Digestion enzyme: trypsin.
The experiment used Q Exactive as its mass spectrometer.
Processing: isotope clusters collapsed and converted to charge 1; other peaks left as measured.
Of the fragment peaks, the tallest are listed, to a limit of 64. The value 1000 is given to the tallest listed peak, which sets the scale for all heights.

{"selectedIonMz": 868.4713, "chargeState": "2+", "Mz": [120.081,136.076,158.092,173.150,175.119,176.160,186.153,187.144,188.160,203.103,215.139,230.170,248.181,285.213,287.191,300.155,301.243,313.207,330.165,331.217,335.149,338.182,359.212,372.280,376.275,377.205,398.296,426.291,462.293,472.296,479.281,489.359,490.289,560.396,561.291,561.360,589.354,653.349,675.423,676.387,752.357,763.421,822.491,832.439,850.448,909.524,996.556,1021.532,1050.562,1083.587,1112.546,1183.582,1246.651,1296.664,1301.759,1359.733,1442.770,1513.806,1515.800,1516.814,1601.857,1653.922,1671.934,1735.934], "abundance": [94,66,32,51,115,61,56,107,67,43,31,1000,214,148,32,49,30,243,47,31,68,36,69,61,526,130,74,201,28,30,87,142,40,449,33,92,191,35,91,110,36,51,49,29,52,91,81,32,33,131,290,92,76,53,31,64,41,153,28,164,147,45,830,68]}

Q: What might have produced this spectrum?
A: [+229.1629]-M[+15.9949]LYSSSFDALK[+229.1629] - 99%

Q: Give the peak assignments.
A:
* 230.170 = cleaved tag
* 376.275 = y1
* 560.396 = y3
* 1112.546 = b8-CH4SO
* 426.291 = b2-CH4SO
* 589.354 = b3-CH4SO
* 489.359 = y2
* 1083.587 = y8
* 377.205 = b1
* 676.387 = b4-CH4SO
* 120.081 = F immonium
* 1183.582 = b9-CH4SO
* 909.524 = y6
* 675.423 = y4
* 996.556 = y7
* 1246.651 = y9
* 1735.934 = p
* 136.076 = Y immonium
* 1359.733 = y10
* 1296.664 = b10-CH4SO
* 850.448 = b6-CH4SO
* 763.421 = b5-CH4SO
* 822.491 = y5
* 300.155 = int DAL
* 490.289 = b2
* 653.349 = b3
* 462.293 = a2

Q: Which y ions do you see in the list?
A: y1, y2, y3, y4, y5, y6, y7, y8, y9 and y10.